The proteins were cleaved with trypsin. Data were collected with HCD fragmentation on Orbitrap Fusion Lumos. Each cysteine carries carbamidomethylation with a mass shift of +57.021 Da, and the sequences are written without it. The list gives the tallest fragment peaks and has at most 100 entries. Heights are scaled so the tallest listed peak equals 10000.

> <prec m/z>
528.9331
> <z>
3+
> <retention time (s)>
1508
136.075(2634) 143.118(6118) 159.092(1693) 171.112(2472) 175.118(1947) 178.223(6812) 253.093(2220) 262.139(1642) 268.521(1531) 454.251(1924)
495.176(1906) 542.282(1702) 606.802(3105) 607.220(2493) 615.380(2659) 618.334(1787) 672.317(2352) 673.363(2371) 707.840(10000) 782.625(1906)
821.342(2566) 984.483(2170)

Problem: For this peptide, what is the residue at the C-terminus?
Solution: R (arginine).

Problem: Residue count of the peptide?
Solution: A total of 15 residues.

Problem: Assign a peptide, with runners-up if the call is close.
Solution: AVAMEVSSHALEQGR
How sure: very high

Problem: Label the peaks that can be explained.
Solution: 143.12 (a2), 171.11 (b2), 175.12 (y1), 542.28 (y10^2), 606.80 (y11^2), 672.32 (y12^2), 673.36 (y6), 707.84 (y13^2), 984.48 (y9)